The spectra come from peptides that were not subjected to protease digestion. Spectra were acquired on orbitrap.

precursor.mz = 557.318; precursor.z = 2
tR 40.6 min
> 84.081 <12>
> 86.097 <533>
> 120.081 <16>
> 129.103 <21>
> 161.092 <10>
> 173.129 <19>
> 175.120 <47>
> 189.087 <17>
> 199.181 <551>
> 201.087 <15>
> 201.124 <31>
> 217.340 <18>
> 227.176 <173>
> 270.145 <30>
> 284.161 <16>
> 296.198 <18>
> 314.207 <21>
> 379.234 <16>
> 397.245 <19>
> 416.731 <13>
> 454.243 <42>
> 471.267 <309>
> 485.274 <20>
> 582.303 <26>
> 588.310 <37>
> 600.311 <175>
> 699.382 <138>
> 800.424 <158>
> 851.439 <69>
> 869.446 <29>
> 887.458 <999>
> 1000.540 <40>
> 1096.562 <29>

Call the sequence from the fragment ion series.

In neutral form, the 2+ precursor at m/z 557.318 has a mass of 1112.621 Da.

y ladder (C-terminus first), start = water + proton (19.018):
y1 175.120: +156.102 = R
y 471.267: +296.147 = unidentified residues
y 600.311: +129.044 = E
y 699.382: +99.071 = V
y 800.424: +101.042 = T
y 887.458: +87.034 = S
y 1000.540: +113.082 = L/I
Spacing between the final y ion and MH+: 113.09 = L/I

The b series is read from the N-terminus and starts from a proton (1.007):
b2 227.176: +226.169 = possibly L/I + L/I
b3 314.207: +87.031 = S

Putting the steps together: LLSTVE[296.147 Da]R. This is not a full sequence. Mass does not tell L from I, so L stands for either.

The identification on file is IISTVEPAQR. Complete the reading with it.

- PAQ: calculated 296.148, observed 296.147
The whole peptide comes to 1112.619 Da, against 1112.621 measured.

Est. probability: 0.99
Interpreted peaks: [(86.10, "imm. L/I"), (161.09, "internal-ST-28"), (173.13, "internal-IS-28"), (175.12, "y1"), (189.09, "internal-ST"), (199.18, "a2"), (201.12, "internal-IS"), (227.18, "b2"), (296.20, "b3-18"), (314.21, "b3"), (397.25, "b4-18"), (454.24, "y4-17"), (471.27, "y4"), (582.30, "y5-18"), (600.31, "y5"), (699.38, "y6"), (800.42, "y7"), (869.45, "y8-18"), (887.46, "y8"), (1000.54, "y9")]